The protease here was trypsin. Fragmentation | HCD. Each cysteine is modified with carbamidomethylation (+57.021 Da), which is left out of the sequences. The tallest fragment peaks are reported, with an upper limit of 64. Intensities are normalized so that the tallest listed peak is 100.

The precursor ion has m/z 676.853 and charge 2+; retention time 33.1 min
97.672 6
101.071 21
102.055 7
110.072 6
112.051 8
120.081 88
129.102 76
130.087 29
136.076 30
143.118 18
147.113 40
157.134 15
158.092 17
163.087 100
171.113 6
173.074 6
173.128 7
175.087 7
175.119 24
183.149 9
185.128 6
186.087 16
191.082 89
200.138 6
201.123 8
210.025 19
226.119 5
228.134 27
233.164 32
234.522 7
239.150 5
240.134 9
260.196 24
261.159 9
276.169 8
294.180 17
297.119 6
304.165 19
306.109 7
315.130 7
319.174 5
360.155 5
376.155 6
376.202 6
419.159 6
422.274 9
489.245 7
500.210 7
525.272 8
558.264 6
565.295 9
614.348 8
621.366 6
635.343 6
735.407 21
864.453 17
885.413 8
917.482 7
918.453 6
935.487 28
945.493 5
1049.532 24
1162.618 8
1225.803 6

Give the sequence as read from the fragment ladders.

Precursor neutral mass is 1351.691 Da (m/z 676.853, charge state 2+).

y series from the C-terminal end, starting value H2O + H+ (19.018):
y1 147.113: +128.095 = K
y2 294.180: +147.067 = F
y3 422.274: +128.094 = K
y5 621.366: +199.092 = maybe A + Q; order not shown
y6 735.407: +114.041 = N
y7 864.453: +129.046 = E
y8 935.487: +71.034 = A
y9 1049.532: +114.045 = N
y10 1162.618: +113.086 = L/I
From the last y ion to the whole peptide (MH+): 190.08 = F with the terminal +43.01

In the b series, reading runs from the N-terminus and begins at a proton (1.007):
b1 191.082: +190.075 = F with the terminal +43.01
b2 304.165: +113.083 = L/I
b4 489.245: +185.080 = maybe A + N, or G + Q; order not shown

Sequence with mass gaps: [+43.0058]-FLNAEN[199.092 Da]KFK. Mass does not tell L from I, so L stands for either.

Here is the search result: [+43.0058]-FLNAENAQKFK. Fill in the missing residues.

AQ weighs 199.096, for the gap of 199.092.
Peptide mass: 1351.688 Da (calculated).

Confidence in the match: very high, 99%
Assigned peaks:
  101.071 imm Q
  102.055 imm E
  120.081 imm F
  129.102 y1-H2O
  130.087 y1-NH3
  147.113 y1
  158.092 internal-NA-CO
  163.087 a1
  186.087 internal-NA
  191.082 b1
  200.138 internal-LN-CO
  228.134 internal-LN
  276.169 a2
  294.180 y2
  297.119 internal-NAE-H2O
  304.165 b2
  315.130 internal-NAE
  422.274 y3
  489.245 b4
  525.272 y9²⁺
  621.366 y5
  735.407 y6
  864.453 y7
  917.482 y8-H2O
  918.453 y8-NH3
  935.487 y8
  1049.532 y9
  1162.618 y10